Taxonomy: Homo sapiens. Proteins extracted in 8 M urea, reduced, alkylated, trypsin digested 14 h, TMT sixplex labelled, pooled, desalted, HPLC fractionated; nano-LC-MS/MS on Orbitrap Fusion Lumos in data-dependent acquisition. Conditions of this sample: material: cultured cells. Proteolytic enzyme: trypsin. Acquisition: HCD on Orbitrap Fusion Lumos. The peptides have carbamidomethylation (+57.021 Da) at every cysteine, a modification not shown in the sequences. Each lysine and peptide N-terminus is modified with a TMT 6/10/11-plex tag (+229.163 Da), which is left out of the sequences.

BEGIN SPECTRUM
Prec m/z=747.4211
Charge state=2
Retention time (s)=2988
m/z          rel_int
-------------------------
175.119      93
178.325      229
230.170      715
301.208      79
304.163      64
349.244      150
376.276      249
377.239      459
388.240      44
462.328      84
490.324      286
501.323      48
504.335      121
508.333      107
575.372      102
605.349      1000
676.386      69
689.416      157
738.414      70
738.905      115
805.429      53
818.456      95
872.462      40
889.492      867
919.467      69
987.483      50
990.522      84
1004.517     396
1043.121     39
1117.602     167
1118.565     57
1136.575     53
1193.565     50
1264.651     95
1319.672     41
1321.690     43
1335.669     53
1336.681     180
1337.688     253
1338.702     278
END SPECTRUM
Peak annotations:
tag ion	230.170
a1	349.244
y1	376.276
b1	377.239
a2	462.328
b2	490.324
y2	504.335
y3	575.372
b3	605.349
b4	676.386
y4	689.416
p-H2O^2+	738.414
p-NH3^2+	738.905
b5	805.429
y5	818.456
y6-NH3	872.462
y6	889.492
b6	919.467
y7-NH3	987.483
y7	1004.517
y8	1117.602
b8	1118.565
Best match: FLN(deam)AENAQK
Confidence: secure
Runners-up: none
Mods: deamidation on N3
Calculated monoisotopic mass: 1492.8291 Da
Error: -1.0 ppm
Explained intensity: 75%
Organism: Homo sapiens
Measured neutral mass: 1492.828 Da